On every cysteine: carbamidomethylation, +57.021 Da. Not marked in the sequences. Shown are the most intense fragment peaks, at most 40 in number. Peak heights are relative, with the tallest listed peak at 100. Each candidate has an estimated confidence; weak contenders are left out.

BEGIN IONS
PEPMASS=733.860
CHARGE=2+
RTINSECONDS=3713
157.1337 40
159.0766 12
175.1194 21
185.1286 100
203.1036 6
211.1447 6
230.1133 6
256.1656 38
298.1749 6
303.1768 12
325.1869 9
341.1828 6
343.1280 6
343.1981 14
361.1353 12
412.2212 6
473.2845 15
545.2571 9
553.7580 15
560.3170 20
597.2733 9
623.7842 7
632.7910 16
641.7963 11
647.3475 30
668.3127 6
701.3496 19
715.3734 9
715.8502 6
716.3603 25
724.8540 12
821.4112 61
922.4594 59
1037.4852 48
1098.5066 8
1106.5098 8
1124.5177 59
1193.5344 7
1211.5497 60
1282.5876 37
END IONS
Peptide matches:
#1 LAASSDTSSSSGLQR	99%
Bonds covered: 11 of 14
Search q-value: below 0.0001
Precursor neutral mass: 1465.705 Da
Order taken from the database: L1-A2, G12-L13
Peaks accounted for: 185.1286: b2, 821.4112: y8, 1211.5497: y12, 1124.5177: y11, 922.4594: y9, 1037.4852: y10, 157.1337: a2, 256.1656: b3, 1282.5876: y13, 647.3475: y6, 175.1194: y1, 560.3170: y5, 632.7910: y13-H2O^2+, 473.2845: y4, 553.7580: y11-H2O^2+, 343.1981: b4, 159.0766: AS internal, 303.1768: y2, 361.1353: ASSD internal, 724.8540: precursor-H2O^2+, 641.7963: y13^2+, 325.1869: b4-H2O, 545.2571: b6, 597.2733: y12-H2O^2+, 1106.5098: y11-H2O, 1193.5344: y12-H2O, 668.3127: y14-H2O^2+, 412.2212: b5-H2O, 230.1133: AAS internal

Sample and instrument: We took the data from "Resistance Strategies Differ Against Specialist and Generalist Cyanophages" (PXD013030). The peptides result from digestion with trypsin. Setup: Q Exactive, HCD.